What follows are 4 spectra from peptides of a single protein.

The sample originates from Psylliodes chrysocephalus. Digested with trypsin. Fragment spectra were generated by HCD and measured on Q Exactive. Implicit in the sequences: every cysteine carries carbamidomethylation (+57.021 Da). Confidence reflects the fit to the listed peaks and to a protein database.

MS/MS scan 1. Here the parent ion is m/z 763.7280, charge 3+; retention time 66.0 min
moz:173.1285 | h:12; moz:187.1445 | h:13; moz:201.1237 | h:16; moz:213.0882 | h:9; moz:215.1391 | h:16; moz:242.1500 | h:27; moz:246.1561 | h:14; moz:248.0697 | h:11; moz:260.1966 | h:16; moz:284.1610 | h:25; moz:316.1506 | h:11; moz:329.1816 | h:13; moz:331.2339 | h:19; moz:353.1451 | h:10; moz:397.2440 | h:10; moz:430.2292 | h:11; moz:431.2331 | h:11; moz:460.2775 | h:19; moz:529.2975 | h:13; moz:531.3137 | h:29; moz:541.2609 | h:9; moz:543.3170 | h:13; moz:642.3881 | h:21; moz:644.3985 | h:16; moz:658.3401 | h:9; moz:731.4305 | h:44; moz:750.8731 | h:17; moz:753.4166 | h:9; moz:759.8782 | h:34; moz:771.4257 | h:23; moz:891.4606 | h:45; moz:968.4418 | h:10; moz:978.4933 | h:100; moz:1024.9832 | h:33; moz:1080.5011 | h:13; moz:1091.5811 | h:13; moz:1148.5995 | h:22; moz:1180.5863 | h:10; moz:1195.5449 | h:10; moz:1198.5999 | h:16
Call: ITSLQVEPDGTGLSCSLAEAIK (very high, 99%)
Identified fragments: 173.1285 = SL-CO internal, 187.1445 = a2, 201.1237 = SL internal, 213.0882 = PD internal, 215.1391 = b2, 242.1500 = LQ internal, 248.0697 = SC internal, 260.1966 = y2, 284.1610 = b3-H2O, 329.1816 = SLQ internal, 331.2339 = y3, 397.2440 = b4-H2O, 430.2292 = TSLQ internal, 460.2775 = y4, 531.3137 = y5, 541.2609 = PDGTGL internal, 543.3170 = b5, 642.3881 = b6, 644.3985 = y6, 731.4305 = y7, 750.8731 = y15-H2O 2+, 753.4166 = b7-H2O, 759.8782 = y15 2+, 771.4257 = b7, 891.4606 = y8, 978.4933 = y9, 1091.5811 = y10, 1148.5995 = y11, 1180.5863 = b12-H2O, 1198.5999 = b12

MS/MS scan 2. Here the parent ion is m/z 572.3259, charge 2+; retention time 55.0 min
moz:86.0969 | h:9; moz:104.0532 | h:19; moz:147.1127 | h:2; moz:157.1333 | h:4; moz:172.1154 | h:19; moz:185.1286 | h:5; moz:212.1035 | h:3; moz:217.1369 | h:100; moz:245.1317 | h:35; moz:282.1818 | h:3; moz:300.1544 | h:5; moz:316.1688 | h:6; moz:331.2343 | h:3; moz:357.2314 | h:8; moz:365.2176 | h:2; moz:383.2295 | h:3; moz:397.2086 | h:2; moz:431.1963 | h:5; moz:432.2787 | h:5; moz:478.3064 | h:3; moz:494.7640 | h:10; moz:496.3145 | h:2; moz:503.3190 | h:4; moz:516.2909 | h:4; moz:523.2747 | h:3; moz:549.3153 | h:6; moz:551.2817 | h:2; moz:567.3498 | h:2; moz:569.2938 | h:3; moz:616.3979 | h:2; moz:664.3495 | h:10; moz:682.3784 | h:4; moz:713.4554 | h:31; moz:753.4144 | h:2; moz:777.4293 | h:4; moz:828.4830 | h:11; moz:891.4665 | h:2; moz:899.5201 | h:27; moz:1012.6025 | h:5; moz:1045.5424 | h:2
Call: MLADPLATLAK (very high, 99%)
Identified fragments: 86.0969 = imm. L/I, 104.0532 = imm. M, 147.1127 = y1, 157.1333 = LA-CO internal, 185.1286 = LA internal, 217.1369 = a2, 245.1317 = b2, 282.1818 = PLA internal, 300.1544 = LAD internal, 316.1688 = b3, 331.2343 = y3, 357.2314 = y7 2+, 383.2295 = PLAT internal, 397.2086 = LADP internal, 431.1963 = b4, 432.2787 = y4, 496.3145 = PLATL internal, 503.3190 = y5, 567.3498 = PLATLA internal, 616.3979 = y6, 713.4554 = y7, 828.4830 = y8, 899.5201 = y9, 1012.6025 = y10

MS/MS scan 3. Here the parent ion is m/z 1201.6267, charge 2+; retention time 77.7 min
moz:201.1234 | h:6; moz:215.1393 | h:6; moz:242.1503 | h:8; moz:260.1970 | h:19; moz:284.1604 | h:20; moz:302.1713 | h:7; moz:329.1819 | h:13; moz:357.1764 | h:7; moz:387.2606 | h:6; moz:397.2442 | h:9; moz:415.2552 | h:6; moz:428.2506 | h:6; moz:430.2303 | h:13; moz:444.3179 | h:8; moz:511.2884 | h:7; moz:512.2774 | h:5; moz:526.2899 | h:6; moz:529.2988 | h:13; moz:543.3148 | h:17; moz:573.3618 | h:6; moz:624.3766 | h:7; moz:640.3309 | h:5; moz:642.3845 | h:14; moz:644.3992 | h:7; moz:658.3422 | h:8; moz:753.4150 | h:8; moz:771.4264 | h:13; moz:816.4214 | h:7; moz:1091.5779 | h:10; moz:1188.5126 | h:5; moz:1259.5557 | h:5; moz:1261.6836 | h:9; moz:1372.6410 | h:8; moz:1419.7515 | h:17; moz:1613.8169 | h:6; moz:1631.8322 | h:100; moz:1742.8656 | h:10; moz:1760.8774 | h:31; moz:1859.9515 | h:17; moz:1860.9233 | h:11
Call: ITSLQVEPDGTGLSCSLAEAIKL (very high, 99%)
Identified fragments: 201.1234 = SL internal, 215.1393 = b2, 242.1503 = LQ internal, 260.1970 = y2, 284.1604 = b3-H2O, 302.1713 = b3, 329.1819 = SLQ internal, 357.1764 = QVE internal, 387.2606 = a4, 397.2442 = b4-H2O, 415.2552 = b4, 428.2506 = SLQV internal, 430.2303 = TSLQ internal, 444.3179 = y4, 526.2899 = b5-NH3, 543.3148 = b5, 573.3618 = y5, 624.3766 = b6-H2O, 642.3845 = b6, 644.3992 = y6, 753.4150 = b7-H2O, 771.4264 = b7, 816.4214 = y16 2+, 1091.5779 = y10, 1261.6836 = y12, 1419.7515 = y14, 1613.8169 = y16-H2O, 1631.8322 = y16, 1742.8656 = y17-H2O, 1760.8774 = y17, 1859.9515 = y18

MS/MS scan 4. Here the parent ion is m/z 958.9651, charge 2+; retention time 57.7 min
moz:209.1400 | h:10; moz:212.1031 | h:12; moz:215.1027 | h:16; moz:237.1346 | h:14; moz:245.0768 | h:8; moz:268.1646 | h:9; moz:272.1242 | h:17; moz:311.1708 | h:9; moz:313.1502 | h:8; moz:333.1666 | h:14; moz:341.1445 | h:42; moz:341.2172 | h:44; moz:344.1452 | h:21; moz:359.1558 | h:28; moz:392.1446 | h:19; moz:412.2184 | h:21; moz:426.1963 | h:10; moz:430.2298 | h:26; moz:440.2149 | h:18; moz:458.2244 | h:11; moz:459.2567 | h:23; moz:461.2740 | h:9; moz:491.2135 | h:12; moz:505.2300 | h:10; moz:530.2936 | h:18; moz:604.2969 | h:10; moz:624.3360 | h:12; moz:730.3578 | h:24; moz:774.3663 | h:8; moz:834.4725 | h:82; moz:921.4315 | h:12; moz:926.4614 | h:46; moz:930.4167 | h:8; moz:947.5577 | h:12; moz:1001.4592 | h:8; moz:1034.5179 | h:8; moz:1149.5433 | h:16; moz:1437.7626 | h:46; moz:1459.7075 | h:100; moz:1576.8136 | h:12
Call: VGDSVPNVDLFEDAPTNK (very high, 99%)
Identified fragments: 272.1242 = b3, 311.1708 = VPN internal, 313.1502 = PTN internal, 341.1445 = b4-H2O, 359.1558 = b4, 392.1446 = FED internal, 426.1963 = PNVD internal, 430.2298 = a5, 440.2149 = b5-H2O, 458.2244 = b5, 459.2567 = y4, 505.2300 = DLFE internal, 530.2936 = y5, 730.3578 = y13 2+, 774.3663 = y7, 921.4315 = y8, 1034.5179 = y9, 1149.5433 = y10, 1459.7075 = y13

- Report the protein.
  Peroxiredoxin-5 (PSYICH_LOCUS14510, A0A9P0D5G5).

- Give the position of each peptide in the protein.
  VGDSVPNVDLFEDAPTNK (36-53), MLADPLATLAK (127-137), ITSLQVEPDGTGLSCSLAEAIK (165-186), ITSLQVEPDGTGLSCSLAEAIKL (165-187).

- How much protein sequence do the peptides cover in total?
  The covered part amounts to 52 of 187 residues (28%).